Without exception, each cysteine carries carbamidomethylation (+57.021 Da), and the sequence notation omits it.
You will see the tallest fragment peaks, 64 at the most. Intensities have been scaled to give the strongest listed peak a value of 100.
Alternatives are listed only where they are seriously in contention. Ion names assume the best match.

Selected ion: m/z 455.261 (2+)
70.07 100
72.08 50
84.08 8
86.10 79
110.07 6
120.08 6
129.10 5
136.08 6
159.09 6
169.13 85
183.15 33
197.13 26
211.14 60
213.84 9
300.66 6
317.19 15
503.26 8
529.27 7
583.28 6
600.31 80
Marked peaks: y3 at 317.19; y5 at 503.26; y6 at 600.31; y6 2+ at 300.66; b2 at 211.14; y6-NH3 at 583.28; a2 at 183.15; int PV-CO at 169.13; int PV at 197.13; imm. P at 70.07; imm. V at 72.08; imm. L/I at 86.10
Best match: IPVPGEARA
Est. probability: 0.99
PTMs: none
Formula: C40H68N12O12
Calculated monoisotopic mass: 908.5080 Da
Matched intensity: 91%
Bond coverage: 4 of 8

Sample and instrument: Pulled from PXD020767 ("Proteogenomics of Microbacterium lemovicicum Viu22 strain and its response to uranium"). The sample comes from Microbacterium sp. LEw-1055. Conditions of this sample: strain: Viu22. Cleaved with trypsin. For these measurements the instrument was Q Exactive HF.